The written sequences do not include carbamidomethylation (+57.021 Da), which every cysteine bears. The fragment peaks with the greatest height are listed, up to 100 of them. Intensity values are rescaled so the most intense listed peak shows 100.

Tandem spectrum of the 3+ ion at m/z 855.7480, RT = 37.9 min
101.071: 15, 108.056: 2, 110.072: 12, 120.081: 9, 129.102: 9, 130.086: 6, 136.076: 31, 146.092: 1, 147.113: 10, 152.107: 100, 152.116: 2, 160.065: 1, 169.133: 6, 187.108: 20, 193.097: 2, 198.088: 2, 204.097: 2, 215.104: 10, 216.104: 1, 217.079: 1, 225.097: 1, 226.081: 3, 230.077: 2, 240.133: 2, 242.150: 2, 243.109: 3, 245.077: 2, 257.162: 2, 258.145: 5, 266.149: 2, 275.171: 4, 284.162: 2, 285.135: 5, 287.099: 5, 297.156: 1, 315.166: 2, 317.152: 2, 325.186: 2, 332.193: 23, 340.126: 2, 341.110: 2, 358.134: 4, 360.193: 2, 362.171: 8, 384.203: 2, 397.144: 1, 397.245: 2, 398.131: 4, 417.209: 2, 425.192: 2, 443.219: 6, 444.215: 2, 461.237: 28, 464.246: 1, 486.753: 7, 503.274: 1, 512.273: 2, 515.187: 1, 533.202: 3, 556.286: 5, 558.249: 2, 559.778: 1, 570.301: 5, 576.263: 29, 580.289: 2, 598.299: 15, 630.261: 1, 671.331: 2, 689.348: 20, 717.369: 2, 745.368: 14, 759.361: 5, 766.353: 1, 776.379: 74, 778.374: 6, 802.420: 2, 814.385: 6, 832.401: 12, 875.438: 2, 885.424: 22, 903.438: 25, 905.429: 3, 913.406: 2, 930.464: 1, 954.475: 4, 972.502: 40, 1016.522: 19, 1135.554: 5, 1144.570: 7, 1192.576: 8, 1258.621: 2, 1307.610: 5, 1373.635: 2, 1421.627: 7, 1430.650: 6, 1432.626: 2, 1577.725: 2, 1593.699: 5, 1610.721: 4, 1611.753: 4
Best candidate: DVFVHFSAIQNDGYK[+68.0262]SLDEGQK [confident]
Formula: C115H169N29O38; Mass error: +1.5 ppm; Intensity explained: 73%; Bond coverage: 19 of 21; Protein match: Cold shock protein CspA (cspA, P0A9Y1); Taxon: Escherichia coli; Neutral mass: 2564.222 Da; Stretches of unproven order: D1-V2, D18-E19
Peak annotations:
101.07,imm. Q
110.07,imm. H
120.08,imm. F
129.10,y1-18
130.09,y1-17
136.08,imm. Y
147.11,y1
187.11,a2
215.10,b2
230.08,internal ND
242.15,internal IQ
243.11,internal QN
245.08,internal DE
257.16,y2-18
258.15,y2-17
266.15,internal K[+68.0262]S-18
275.17,y2
284.16,internal K[+68.0262]S
285.14,internal HF
287.10,internal NDG
315.17,y3-17
332.19,y3
358.13,internal QND
360.19,internal YK[+68.0262]
362.17,b3
384.20,internal FVH
397.25,internal K[+68.0262]SL
443.22,y4-18
444.22,y4-17
461.24,b4
486.75,y8(2+)
512.27,internal K[+68.0262]SLD
558.25,y5-18
559.78,y9-17(2+)
570.30,a5
576.26,y5
580.29,b5-18
598.30,b5
671.33,y6-18
689.35,y6
717.37,a6
745.37,b6
759.36,y7-17
766.35,y13-18(2+)
776.38,y7
814.39,b7-18
832.40,b7
875.44,a8
885.42,b8-18
903.44,b8
972.50,y8
1016.52,b9
1135.55,y9
1144.57,b10
1192.58,y10
1258.62,b11
1307.61,y11
1373.64,b12

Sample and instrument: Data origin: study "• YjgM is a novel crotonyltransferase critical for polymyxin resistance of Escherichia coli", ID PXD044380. The sample under study is from Escherichia coli. Whole-cell protein digested with trypsin; crotonyl-lysine peptides enriched with anti-crotonyl resin; nanoLC on a 15 cm C18 column with a 40 min gradient; NSI Q Exactive Plus MS/MS. The sample: material: whole-cell protein; genotype: wild type; extract: crotonyl-lysine peptide enrichment. The digestion used trypsin. Fragmentation: HCD.